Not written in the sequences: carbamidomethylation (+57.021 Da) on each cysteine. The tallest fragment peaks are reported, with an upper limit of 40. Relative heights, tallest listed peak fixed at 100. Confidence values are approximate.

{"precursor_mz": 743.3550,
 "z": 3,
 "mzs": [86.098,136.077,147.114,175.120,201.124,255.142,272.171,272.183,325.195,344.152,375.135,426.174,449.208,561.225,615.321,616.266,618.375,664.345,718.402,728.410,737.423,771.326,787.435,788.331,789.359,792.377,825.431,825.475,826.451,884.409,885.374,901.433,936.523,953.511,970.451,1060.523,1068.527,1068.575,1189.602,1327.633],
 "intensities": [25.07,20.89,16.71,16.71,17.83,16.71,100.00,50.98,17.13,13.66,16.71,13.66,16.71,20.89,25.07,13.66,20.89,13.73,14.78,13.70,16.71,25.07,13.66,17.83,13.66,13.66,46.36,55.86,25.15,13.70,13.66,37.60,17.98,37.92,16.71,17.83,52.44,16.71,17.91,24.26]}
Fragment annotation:
* 175.120 = y1 +R
* 272.171 = y2 +P
* 615.321 = y5 +VED
* 825.431 = y7 +PL
* 953.511 = y8 +Q
* 1068.527 = y9 +D
* 1327.633 = y11 +CV
* 788.331 = b6
* 901.433 = b7 +L
* 255.142 = y2-NH3
* 771.326 = b6-NH3
* 884.409 = b7-NH3
* 375.135 = internal CVD
* 86.098 = Imm-L/I
Peptide: NLCWDVLCVDQPLVEDPR (high, 90%)
Theoretical neutral mass: 2227.0402 Da
Error: +1.3 ppm
Share of listed intensity explained: 47%
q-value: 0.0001
Protein: Lysosomal alpha-mannosidase (MAN2B1, O00754)
Position in protein: 266-283
Order not shown by the fragments: N1-V6, C8-V9, P12-L13, V14-D16

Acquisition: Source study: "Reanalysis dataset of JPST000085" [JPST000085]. Sampled organism(s): Homo sapiens. Sample details: strain: 585A1 induced pluripotent stem cell line; material: cells. The sample was digested using trypsin. The measurements were made on TripleTOF 5600.